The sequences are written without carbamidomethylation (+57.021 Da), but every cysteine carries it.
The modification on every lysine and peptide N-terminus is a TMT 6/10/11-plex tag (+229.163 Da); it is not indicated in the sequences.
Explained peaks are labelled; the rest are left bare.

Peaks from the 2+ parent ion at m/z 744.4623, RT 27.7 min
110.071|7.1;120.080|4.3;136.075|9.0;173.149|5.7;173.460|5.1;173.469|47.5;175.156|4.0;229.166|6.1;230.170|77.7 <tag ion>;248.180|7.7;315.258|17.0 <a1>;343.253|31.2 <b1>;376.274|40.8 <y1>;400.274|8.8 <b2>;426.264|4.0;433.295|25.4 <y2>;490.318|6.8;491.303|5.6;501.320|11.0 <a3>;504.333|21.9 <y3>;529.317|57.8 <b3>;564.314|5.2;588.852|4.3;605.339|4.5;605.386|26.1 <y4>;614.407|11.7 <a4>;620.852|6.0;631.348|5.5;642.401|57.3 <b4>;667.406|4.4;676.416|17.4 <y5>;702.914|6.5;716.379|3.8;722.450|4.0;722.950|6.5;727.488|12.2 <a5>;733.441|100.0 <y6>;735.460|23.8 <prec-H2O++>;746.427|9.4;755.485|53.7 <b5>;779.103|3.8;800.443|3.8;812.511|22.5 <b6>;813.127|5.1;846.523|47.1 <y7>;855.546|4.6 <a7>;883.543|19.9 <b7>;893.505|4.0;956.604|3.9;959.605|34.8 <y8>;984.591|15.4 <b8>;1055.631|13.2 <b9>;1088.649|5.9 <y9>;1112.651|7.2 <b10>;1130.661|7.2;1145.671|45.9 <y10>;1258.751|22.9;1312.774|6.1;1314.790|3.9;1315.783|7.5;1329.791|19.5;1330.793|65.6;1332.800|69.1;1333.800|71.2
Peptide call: LGELIGATAGK
Match confidence: 99%
Alternatives: none
Elemental formula: C61[13C]8H120N14[15N]2O19
Error: -1.6 ppm
Backbone bonds with an ion: 10 of 10
Protein: argininosuccinate lyase (CTHT_0047460, G0S9W9)
Residues: 103-113
Precursor neutral mass: 1486.910 Da

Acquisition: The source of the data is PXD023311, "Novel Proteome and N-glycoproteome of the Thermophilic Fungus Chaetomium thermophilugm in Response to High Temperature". The sample originates from Thermochaetoides thermophila. The sample: strain: CGMCC 3.17990; material: mycelium; medium: CCM medium; time: 3 days growth; temperature: 30, 50 and 55 °C mixed in one TMT set; fraction: 1. Digestion was done with trypsin. MS/MS on Q Exactive Plus, fragmentation by HCD.